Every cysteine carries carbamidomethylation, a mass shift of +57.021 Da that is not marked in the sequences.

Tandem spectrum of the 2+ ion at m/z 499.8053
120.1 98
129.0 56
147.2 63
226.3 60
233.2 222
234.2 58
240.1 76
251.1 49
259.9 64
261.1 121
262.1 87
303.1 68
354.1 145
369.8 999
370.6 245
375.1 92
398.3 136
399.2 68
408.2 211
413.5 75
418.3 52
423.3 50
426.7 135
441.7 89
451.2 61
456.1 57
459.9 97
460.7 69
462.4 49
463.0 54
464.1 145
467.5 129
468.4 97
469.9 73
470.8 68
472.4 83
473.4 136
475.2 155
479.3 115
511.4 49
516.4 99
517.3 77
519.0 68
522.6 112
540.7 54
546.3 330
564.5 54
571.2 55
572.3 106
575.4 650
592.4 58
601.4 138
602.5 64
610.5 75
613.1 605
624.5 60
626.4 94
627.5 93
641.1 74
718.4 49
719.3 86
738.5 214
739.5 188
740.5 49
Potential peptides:
1) FLHLLLDK: 98%
Formula: C49H79N11O11 | Theoretical neutral mass: 997.5961 Da | Precursor mass error: -0.0 ppm | Intensity explained: 27% | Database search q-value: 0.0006 | Species: Homo sapiens | Precursor neutral mass: 997.596 Da
Peak assignments: 147.2 y1; 233.2 a2; 261.1 b2; 369.8 y6²⁺; 375.1 y3; 398.3 b3; 511.4 b4; 601.4 y5; 602.5 y5 isotope; 624.5 b5; 719.3 b6-H2O; 738.5 y6

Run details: Sampled organism(s): Homo sapiens. Experimental condition: strain: 38HK (HPV38 E6/E7-transformed keratinocytes); material: nuclear protein extract; extract: tandem affinity purification (IgG then calmodulin). The proteins underwent trypsin digestion. Instrument used: LTQ Orbitrap Elite. Fragmentation used: CID. MS2 resolution: low (0.5 m/z tolerance).